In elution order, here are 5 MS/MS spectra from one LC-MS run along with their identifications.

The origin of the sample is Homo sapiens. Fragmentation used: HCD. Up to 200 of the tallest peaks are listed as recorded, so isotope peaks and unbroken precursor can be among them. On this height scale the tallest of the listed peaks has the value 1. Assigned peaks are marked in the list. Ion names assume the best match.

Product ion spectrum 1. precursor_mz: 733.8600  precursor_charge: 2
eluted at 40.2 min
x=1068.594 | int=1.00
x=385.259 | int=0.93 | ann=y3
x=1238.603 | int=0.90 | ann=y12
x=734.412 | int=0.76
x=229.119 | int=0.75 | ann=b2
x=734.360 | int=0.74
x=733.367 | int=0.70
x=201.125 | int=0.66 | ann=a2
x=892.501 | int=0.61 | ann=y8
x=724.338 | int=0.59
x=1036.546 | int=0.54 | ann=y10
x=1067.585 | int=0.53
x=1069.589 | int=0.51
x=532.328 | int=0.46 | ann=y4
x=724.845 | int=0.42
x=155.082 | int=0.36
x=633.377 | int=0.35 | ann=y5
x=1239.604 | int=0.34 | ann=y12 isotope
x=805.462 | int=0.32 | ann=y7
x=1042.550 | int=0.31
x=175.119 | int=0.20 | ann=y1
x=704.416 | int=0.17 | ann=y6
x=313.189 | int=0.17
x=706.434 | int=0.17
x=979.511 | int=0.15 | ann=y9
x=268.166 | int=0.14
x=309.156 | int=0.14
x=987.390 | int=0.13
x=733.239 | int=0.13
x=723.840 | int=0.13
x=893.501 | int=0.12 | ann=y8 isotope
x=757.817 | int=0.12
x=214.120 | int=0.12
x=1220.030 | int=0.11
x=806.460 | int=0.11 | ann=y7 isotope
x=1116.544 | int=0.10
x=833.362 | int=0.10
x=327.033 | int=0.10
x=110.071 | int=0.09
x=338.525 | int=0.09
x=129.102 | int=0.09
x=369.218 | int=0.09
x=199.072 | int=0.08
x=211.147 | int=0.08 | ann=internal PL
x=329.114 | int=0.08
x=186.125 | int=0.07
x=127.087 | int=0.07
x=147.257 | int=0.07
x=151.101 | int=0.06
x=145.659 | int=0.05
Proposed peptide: VESN[Deamidated]GSSTATFPLR, probability 0.90
Backbone bonds with an ion: 10 of 13

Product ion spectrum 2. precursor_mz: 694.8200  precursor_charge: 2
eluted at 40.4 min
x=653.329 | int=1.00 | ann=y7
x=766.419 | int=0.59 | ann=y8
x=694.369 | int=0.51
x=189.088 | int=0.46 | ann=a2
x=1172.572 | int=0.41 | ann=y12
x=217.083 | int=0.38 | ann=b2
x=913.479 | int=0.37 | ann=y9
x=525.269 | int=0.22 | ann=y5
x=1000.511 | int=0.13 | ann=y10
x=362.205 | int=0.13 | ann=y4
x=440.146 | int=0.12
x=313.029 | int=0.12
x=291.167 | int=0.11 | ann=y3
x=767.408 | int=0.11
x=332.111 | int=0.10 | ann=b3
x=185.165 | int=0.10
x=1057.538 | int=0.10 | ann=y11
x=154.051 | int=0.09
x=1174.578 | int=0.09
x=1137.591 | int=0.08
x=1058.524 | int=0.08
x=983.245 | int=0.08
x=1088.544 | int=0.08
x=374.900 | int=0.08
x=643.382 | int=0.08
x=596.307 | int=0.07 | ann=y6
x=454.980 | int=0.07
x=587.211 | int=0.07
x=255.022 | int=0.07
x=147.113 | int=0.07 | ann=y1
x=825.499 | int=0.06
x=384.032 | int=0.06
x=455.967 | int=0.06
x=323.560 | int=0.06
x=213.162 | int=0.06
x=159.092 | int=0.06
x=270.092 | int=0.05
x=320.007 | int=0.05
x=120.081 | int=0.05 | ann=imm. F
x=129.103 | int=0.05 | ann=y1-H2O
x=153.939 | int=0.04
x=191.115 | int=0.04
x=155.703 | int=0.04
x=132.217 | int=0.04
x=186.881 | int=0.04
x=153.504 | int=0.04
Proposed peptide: SEDGSFIGAYAGSK, probability 0.90
Backbone bonds with an ion: 11 of 13

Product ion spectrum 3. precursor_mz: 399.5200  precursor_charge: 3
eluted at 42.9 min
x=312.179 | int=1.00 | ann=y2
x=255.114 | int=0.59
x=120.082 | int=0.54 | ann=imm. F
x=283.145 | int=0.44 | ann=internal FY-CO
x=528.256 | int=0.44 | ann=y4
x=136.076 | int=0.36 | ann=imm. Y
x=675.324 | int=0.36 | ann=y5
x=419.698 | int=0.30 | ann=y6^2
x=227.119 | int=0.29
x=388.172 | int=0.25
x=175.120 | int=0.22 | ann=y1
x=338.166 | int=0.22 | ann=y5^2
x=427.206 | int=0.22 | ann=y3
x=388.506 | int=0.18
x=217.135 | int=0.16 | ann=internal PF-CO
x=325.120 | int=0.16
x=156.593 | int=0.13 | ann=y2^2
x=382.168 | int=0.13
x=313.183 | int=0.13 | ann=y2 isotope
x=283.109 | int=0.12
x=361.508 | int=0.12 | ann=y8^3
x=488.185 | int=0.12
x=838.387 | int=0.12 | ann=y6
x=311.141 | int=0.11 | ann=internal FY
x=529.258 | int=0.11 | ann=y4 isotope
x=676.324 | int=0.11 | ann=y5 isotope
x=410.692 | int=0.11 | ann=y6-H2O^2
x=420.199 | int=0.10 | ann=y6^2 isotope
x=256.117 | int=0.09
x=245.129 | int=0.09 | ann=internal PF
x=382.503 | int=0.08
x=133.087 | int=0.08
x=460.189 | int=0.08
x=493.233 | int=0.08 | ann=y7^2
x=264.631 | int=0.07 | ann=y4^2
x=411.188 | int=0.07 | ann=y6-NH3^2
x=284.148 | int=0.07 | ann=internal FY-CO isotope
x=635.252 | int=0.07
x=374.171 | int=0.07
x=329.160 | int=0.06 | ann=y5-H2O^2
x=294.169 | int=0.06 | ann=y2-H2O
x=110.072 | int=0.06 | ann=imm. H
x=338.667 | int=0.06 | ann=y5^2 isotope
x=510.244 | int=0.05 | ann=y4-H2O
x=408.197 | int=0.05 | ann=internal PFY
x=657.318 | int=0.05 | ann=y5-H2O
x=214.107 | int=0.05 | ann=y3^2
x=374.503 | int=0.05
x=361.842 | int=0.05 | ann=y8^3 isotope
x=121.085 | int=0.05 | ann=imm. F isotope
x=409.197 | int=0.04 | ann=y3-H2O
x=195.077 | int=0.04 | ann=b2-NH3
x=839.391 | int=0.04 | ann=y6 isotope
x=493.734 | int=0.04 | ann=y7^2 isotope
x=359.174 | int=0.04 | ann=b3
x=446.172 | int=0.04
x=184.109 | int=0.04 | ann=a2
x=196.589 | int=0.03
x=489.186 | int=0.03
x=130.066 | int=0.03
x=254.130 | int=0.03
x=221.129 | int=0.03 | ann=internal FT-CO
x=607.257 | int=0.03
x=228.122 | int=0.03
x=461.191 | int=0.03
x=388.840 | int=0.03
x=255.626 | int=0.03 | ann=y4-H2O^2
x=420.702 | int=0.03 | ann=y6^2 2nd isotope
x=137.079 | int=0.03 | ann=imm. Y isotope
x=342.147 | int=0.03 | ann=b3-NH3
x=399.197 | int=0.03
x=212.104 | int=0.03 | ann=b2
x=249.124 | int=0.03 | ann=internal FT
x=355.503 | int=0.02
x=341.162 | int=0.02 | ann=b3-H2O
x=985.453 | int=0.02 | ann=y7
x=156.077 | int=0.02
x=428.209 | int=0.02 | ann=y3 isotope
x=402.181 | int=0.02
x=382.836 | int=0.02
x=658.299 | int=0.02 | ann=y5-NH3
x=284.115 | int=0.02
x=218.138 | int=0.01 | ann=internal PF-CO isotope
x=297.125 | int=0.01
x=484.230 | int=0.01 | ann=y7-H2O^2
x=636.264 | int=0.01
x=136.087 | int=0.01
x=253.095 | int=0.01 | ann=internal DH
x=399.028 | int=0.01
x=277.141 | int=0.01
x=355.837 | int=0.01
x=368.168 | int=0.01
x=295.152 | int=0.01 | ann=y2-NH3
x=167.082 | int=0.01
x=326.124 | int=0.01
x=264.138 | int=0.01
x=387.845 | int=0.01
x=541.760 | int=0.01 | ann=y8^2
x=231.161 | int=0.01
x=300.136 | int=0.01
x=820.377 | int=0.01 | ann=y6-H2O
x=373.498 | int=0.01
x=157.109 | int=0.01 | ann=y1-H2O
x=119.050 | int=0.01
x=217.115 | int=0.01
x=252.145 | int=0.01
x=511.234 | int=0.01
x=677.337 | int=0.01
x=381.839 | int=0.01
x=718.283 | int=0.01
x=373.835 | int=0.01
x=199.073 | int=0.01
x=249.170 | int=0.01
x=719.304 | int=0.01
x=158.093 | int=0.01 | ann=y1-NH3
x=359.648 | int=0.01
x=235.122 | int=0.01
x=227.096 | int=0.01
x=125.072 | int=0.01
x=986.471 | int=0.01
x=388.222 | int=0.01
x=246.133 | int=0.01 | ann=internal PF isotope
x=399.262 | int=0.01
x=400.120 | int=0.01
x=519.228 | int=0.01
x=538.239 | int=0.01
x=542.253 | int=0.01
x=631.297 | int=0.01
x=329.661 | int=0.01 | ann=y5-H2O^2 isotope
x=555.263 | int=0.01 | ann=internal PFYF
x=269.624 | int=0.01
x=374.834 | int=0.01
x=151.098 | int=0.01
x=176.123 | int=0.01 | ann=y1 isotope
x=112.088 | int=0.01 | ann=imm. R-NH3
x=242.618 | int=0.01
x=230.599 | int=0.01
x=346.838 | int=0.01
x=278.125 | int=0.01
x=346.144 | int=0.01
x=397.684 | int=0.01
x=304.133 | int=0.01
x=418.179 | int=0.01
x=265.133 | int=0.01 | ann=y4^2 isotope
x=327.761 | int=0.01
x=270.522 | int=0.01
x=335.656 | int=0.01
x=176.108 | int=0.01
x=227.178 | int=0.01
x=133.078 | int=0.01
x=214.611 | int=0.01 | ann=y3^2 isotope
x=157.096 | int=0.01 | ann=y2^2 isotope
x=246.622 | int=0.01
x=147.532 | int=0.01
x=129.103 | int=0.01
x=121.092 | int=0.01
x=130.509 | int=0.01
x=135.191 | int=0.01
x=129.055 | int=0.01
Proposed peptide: NPFYFTDHR, probability 0.90
Backbone bonds with an ion: 8 of 8

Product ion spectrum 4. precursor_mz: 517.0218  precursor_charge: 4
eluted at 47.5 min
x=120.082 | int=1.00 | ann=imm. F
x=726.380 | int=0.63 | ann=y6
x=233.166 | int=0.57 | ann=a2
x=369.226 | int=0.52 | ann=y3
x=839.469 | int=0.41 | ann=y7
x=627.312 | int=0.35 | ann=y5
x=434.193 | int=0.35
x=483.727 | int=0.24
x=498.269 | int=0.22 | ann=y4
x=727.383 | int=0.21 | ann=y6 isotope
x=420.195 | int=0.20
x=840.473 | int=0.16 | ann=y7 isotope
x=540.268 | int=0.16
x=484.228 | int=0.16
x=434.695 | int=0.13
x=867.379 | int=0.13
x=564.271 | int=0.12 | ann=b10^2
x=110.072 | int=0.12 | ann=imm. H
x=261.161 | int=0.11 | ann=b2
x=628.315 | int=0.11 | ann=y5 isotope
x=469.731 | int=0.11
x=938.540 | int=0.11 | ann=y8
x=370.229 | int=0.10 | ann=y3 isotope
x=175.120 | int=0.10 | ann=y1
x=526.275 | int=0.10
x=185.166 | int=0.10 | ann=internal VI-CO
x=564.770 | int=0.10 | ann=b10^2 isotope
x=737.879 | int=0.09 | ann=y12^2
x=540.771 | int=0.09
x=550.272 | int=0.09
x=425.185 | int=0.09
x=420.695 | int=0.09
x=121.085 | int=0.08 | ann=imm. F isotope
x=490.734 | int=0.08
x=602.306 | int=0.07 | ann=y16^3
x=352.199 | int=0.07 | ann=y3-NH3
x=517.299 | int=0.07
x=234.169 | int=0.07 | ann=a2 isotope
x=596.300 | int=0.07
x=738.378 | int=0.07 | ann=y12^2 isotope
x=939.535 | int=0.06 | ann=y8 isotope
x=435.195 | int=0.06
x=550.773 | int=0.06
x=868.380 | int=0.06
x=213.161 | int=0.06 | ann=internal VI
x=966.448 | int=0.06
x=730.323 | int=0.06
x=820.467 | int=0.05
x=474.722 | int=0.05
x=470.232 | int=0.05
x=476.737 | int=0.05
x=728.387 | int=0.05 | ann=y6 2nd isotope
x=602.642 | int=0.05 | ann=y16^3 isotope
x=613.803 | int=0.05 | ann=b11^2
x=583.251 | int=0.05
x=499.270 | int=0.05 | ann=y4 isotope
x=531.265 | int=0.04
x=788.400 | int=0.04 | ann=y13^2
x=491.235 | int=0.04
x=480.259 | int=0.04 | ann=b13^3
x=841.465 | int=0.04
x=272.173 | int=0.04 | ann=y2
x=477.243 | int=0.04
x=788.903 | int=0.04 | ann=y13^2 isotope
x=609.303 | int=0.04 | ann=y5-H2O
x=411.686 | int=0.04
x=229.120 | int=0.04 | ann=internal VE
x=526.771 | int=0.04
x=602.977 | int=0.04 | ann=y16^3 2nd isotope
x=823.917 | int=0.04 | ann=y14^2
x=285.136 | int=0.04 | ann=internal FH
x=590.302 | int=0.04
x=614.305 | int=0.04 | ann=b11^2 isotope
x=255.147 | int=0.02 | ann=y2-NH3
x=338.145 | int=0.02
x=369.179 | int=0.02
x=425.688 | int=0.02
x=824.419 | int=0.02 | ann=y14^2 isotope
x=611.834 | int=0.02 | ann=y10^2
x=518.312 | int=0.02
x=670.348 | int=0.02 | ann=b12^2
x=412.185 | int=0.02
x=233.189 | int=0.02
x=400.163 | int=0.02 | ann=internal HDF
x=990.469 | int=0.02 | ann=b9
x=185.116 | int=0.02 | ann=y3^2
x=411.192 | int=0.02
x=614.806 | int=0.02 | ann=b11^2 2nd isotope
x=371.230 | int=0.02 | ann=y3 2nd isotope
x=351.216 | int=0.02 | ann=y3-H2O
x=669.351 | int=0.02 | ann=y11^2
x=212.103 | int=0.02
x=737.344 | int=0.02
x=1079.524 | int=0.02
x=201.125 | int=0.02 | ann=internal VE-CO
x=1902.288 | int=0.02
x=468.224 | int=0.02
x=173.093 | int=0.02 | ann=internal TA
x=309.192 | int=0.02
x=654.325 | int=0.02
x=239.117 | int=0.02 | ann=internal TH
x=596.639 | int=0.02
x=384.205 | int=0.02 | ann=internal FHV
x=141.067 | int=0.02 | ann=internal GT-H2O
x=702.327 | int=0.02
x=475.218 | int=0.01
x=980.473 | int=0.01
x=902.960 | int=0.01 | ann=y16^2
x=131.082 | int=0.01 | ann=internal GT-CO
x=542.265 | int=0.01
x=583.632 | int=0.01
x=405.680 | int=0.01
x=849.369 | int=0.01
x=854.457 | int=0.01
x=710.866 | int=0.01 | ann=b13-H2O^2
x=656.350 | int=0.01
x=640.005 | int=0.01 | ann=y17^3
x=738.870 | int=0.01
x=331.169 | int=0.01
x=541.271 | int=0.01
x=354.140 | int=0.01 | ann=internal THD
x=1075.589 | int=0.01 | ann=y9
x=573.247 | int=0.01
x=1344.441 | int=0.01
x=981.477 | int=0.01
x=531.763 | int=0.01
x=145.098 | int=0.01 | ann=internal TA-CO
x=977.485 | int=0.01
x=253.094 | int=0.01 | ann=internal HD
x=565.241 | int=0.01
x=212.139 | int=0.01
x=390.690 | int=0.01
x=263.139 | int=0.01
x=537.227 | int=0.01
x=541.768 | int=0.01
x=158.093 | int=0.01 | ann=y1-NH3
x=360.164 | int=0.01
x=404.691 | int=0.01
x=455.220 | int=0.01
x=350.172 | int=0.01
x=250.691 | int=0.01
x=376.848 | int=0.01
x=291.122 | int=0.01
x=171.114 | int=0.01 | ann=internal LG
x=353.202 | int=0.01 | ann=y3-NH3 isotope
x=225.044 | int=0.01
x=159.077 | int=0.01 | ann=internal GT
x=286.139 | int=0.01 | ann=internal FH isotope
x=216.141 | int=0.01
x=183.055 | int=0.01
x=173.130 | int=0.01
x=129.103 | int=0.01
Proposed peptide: FLGTATHDFHVIVEEPPR, probability 0.99
Backbone bonds with an ion: 16 of 17

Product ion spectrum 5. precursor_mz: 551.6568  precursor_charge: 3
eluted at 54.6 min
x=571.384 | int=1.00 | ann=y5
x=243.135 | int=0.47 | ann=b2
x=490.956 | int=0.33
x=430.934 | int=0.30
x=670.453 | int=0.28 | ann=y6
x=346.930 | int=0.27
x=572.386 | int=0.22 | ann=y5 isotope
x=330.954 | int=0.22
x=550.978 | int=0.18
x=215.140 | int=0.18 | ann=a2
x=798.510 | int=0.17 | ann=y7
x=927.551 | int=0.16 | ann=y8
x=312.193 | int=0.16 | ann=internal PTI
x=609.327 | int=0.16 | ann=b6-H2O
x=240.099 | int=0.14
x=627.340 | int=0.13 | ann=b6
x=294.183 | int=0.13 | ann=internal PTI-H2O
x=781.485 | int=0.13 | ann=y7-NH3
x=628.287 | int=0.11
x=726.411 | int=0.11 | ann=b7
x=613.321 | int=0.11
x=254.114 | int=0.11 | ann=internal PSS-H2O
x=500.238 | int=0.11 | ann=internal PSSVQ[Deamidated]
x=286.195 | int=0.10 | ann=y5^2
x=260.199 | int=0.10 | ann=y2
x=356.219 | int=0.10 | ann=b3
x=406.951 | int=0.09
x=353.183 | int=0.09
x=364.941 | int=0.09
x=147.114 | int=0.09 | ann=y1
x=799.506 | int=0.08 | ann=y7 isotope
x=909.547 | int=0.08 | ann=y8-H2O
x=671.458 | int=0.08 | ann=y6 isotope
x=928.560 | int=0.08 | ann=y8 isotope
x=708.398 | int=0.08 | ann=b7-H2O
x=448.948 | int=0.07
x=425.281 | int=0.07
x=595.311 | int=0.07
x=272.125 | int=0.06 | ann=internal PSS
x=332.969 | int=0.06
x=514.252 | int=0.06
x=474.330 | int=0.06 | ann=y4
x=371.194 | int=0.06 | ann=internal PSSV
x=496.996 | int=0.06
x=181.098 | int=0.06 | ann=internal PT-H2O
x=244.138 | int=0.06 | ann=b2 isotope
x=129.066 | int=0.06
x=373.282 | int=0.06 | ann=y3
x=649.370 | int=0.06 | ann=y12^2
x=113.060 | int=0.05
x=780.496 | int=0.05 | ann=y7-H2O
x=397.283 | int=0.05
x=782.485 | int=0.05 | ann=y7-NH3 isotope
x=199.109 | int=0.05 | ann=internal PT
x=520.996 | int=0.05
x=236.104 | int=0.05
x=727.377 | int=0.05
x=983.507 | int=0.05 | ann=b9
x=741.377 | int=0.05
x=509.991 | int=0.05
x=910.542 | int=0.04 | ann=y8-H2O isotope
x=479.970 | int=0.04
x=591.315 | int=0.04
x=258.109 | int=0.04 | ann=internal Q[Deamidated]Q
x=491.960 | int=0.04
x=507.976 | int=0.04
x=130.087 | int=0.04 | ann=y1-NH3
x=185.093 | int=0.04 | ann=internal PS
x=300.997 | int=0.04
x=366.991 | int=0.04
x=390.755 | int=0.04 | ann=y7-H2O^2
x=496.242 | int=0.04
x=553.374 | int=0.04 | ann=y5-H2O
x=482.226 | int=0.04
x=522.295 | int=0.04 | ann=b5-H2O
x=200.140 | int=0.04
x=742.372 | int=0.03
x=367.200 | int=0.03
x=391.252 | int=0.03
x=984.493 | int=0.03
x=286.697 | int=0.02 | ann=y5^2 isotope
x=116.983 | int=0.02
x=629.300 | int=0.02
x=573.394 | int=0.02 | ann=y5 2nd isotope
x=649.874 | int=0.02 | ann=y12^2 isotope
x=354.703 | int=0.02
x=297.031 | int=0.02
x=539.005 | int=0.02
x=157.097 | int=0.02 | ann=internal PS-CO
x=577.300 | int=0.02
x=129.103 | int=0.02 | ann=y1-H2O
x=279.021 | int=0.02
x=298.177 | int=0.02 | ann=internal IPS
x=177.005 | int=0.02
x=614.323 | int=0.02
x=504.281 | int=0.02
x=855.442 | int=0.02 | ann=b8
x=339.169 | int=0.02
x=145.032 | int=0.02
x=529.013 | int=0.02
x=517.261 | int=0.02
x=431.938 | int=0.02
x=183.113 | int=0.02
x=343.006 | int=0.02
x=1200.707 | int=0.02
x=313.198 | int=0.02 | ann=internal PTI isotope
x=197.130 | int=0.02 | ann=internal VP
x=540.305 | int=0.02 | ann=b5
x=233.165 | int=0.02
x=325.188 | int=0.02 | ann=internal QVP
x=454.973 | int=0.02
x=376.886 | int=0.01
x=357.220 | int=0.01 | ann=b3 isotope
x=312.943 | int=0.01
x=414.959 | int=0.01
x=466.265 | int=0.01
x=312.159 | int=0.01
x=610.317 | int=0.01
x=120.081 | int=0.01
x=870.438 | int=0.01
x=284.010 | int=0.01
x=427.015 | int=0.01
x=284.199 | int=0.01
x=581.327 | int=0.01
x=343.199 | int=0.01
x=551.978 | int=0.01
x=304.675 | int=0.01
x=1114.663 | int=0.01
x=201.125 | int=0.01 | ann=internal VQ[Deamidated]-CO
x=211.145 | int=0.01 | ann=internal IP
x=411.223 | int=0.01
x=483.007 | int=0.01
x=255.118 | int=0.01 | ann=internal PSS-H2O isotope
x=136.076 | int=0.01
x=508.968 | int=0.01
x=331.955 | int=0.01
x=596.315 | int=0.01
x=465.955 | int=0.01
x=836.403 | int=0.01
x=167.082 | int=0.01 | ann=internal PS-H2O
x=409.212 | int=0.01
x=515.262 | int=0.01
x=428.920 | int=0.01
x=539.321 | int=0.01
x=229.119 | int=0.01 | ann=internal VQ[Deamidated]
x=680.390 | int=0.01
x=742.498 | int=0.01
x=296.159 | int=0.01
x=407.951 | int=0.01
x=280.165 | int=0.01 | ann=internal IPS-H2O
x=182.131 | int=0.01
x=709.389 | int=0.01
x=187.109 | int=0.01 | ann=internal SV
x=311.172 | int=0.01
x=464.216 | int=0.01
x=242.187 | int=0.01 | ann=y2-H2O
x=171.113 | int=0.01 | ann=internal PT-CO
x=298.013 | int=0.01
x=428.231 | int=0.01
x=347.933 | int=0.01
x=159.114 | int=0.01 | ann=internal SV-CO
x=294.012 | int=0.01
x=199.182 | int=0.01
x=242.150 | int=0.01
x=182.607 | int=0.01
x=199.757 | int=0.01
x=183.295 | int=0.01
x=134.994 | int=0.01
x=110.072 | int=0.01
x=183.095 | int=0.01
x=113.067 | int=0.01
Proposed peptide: IEIPSSVQ[Deamidated]QVPTIIK, probability 0.99
Backbone bonds with an ion: 12 of 14